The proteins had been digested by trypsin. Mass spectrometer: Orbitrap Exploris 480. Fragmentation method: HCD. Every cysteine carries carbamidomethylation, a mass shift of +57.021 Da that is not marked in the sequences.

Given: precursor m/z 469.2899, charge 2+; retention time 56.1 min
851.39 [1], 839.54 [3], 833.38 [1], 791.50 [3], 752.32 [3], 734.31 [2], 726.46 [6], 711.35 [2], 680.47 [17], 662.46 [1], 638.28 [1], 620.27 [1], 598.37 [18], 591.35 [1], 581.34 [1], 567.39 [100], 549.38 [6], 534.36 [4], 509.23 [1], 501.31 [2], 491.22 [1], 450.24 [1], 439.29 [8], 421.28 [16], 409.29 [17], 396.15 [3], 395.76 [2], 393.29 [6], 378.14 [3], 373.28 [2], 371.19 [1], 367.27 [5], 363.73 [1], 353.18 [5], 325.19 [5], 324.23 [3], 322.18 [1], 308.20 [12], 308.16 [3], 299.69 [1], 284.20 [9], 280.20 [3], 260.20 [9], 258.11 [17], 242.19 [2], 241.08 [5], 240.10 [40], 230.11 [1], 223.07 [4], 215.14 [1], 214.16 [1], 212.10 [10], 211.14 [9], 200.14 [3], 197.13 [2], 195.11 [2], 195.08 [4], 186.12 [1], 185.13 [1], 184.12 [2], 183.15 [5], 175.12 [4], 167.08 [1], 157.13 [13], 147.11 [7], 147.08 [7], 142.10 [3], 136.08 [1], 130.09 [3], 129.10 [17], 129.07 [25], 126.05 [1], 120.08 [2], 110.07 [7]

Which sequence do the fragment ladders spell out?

Converting the precursor at m/z 469.2899 (2+) to neutral mass gives 936.565 Da.

y ladder as read from the C-terminus, with water plus a proton (19.018) as the base:
y1 147.11: +128.09 = K
y2 260.20: +113.09 = L/I
y3 373.28: +113.08 = L/I
y5 567.39: +194.11 = a gap consistent with P + P
y6 680.47: +113.08 = L/I
MH+ minus the last y ion: 257.10 = a gap that could be A + W, or C(+57.02) + P, or E + Q

b series, read from the N-terminus, beginning at a proton (1.007):
b2 258.11: +257.10 = a gap that could be A + W, or C(+57.02) + P, or E + Q
b3 371.19: +113.08 = L/I

The steps fix <257.10>L<194.11>LLK, where a mass stands for residues that they leave open. Each L may be isoleucine.

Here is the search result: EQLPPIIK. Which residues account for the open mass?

EQ weighs 257.101, for the gap of 257.10.
PP weighs 194.106, for the gap of 194.11.
Whole peptide: calculated 936.564 Da, measured 936.565.

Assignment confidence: 99%
Ions assigned: y1-H2O at 129.10 | y1-NH3 at 130.09 | y1 at 147.11 | internal LP-CO at 183.15 | internal PP at 195.11 | internal LP at 211.14 | a2 at 230.11 | b2-H2O at 240.10 | b2-NH3 at 241.08 | y2-H2O at 242.19 | b2 at 258.11 | y2 at 260.20 | y5^2 at 284.20 | internal LPP at 308.20 | internal PII at 324.23 | b3-H2O at 353.18 | b3 at 371.19 | y3 at 373.28 | internal LPPI at 421.28 | b4-H2O at 450.24 | y5 at 567.39 | y6 at 680.47 | y7-NH3 at 791.50